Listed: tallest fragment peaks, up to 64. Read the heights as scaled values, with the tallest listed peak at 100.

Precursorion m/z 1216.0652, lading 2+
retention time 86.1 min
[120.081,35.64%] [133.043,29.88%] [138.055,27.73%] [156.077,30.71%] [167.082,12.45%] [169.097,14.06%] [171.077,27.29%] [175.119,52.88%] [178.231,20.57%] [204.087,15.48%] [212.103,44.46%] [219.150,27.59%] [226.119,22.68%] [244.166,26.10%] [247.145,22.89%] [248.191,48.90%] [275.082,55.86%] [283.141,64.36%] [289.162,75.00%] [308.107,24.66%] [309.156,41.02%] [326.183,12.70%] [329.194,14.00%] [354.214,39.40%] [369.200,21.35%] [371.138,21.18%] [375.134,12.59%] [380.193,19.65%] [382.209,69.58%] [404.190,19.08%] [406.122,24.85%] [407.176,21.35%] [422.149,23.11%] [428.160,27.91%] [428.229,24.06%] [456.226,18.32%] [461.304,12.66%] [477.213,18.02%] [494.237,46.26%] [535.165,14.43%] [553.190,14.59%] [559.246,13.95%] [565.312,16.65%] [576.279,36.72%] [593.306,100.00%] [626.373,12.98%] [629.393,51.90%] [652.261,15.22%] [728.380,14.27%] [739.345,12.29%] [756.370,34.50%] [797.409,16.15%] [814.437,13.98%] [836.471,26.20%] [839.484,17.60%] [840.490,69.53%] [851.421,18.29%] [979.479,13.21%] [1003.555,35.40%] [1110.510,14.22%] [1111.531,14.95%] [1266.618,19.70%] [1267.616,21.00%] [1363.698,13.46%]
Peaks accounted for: 248.19: y(2) +PK(+4), 461.30: y(4) +NV, 629.39: y(6) +PA, 840.49: y(8) +PN, 1003.56: y(9) +Y, 1363.70: y(12) +TC(cam)V, 247.15: b(2) +VF, 407.18: b(3) +C(cam), 652.26: b(5) +NM, 219.15: a(2), 120.08: immonium F, 133.04: immonium C(cam)
Suggested sequence: VFC(cam)NMETGETC(cam)VYPNPANVPK(+4)
Certainty: probable
PTMs: carbamidomethylation on C3, carbamidomethylation on C11 and a SILAC label on K21
Share of listed intensity explained: 21%
Backbone bonds with an ion: 9 of 20
Organism: Homo sapiens

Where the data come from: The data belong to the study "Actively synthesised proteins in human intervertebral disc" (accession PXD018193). Origin (species): Homo sapiens. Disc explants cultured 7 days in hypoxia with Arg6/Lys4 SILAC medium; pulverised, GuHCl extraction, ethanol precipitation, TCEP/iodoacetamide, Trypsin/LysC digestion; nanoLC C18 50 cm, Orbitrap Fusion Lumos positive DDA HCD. Sample details: material: annulus fibrosus; clinical group: adolescent idiopathic scoliosis (young, non-degenerated); treatment: ex vivo explant culture with heavy arginine and lysine in hypoxia (1% oxygen); time: 7 days; medium: arginine- and lysine-free alpha-MEM with 10% dialysed FBS, Arg6 and Lys4. Enzymatic digestion was performed using trypsin. Spectra from Orbitrap Fusion Lumos, fragmentation method HCD.